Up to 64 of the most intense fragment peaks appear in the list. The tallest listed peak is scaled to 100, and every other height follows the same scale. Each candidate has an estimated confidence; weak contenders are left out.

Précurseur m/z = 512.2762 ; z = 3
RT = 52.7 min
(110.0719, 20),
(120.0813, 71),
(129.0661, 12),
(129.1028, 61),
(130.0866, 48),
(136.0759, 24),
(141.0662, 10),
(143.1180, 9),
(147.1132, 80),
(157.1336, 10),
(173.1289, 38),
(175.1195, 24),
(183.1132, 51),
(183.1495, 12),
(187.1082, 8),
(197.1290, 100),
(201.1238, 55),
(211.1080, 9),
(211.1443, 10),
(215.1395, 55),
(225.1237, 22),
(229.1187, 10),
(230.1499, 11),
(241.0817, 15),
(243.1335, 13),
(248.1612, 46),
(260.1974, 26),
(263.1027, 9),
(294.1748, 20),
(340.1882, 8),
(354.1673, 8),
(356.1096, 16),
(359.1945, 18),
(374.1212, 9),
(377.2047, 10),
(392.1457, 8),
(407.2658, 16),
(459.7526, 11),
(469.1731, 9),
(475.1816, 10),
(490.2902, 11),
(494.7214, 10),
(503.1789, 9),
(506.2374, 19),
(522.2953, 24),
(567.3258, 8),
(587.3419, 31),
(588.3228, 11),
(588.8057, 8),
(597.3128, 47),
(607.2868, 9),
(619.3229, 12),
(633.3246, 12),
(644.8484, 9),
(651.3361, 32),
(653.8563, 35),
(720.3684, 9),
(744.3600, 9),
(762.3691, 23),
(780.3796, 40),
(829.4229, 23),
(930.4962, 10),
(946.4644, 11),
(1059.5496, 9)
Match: EVISRFDTPLETK (99%)
Theoretical neutral mass: 1533.8039 Da
Intensity explained: 45%
Bonds covered: 7 of 12
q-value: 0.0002
Protein match: Lysosomal alpha-mannosidase (MAN2B1, O00754)
Protein positions: 728-740
Protein's organism: Homo sapiens
Observed mass: 1533.807 Da
Order taken from the database: E1-V2, S4-T8
Peak assignments:
  147.11 y1
  120.08 imm F
  129.10 y1-H2O
  201.12 a2
  130.09 y1-NH3
  597.31 y10 2+
  248.16 y2
  653.86 y11 2+
  587.34 y5
  829.42 b7-H2O
  294.17 y5 2+
  506.24 internal-SRFD
  359.19 y3-H2O
  490.29 y4
  230.15 y2-H2O
  377.20 y3
  229.12 b2
  644.85 y11-H2O 2+
  211.11 b2-H2O
  340.19 internal-PLE
  588.81 y10-NH3 2+
  567.33 b5-H2O
Probably mixed in: ELEEDFIK (2+, m/z 511.76): b2 243.13, y2 260.20, y3 407.27, y4 522.30, y5 651.34, y6 780.38

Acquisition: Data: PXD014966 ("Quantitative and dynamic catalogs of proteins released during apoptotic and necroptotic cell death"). The sample material stems from Homo sapiens. The sample: treatment: vehicle (DMSO); time: 7 h; method: label-free. Proteolytic enzyme: trypsin. The technique used to fragment the peptides was HCD.